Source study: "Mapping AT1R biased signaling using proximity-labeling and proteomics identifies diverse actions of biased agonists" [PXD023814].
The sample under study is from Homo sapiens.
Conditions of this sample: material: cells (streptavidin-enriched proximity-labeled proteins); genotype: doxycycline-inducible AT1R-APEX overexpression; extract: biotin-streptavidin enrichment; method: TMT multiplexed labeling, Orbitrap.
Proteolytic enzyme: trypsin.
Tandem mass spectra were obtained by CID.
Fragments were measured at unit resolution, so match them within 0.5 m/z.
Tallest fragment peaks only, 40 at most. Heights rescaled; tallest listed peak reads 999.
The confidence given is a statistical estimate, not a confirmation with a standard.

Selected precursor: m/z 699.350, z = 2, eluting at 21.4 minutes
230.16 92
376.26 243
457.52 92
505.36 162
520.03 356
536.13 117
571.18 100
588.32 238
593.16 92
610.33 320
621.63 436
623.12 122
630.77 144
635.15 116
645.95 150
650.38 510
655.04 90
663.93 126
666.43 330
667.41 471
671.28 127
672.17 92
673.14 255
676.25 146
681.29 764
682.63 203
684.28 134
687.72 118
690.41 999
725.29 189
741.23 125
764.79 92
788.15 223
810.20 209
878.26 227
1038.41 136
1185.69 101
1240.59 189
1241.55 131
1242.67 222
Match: (tmt)-VQNIGHC(cam)FGH [99%]
Elemental formula: C58[13C]4H93N18[15N]O16S | Calculated monoisotopic mass: 1396.6873 Da | Bond coverage: 7 of 9 | Neutral mass: 1396.685 Da | Residues the ladder does not order: V1-N3
Peak assignments: y4 at 520.03 | b3 at 571.18 | b8^2 at 593.16 | b9^2 at 621.63 | b4-H2O at 666.43 | b4-NH3 at 667.41 | b4 at 684.28 | prec-H2O^2 at 690.41 | b5 at 741.23 | b6 at 878.26 | b7 at 1038.41